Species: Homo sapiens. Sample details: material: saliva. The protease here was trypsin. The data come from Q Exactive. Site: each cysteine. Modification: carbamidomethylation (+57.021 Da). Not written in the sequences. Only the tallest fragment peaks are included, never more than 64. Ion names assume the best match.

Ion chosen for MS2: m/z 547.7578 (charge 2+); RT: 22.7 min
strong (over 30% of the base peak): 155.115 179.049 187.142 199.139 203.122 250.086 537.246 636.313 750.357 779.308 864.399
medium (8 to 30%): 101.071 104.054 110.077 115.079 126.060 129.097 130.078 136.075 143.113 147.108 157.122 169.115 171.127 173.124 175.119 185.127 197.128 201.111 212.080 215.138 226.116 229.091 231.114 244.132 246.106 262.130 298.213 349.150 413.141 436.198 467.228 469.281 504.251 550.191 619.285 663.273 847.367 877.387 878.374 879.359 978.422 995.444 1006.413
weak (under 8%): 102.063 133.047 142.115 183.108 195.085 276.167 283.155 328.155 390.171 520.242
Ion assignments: 175.12 (y1+) | 276.17 (y2+) | 436.20 (y3+) | 537.25 (y4+) | 636.31 (y5+) | 750.36 (y6+) | 864.40 (y7+) | 995.44 (y8+) | 231.11 (b2+) | 619.29 (y5-NH3+) | 847.37 (y7-NH3+) | 978.42 (y8-NH3+) | 203.12 (a2+) | 104.05 (imm M)
Proposed sequence: VMNNVTCTR (secure, 99%)
Modified residues: only the fixed ones; Bonds covered: 8 of 8; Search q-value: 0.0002; Organism: Homo sapiens; Precursor neutral mass: 1093.501 Da; Order taken from the database: none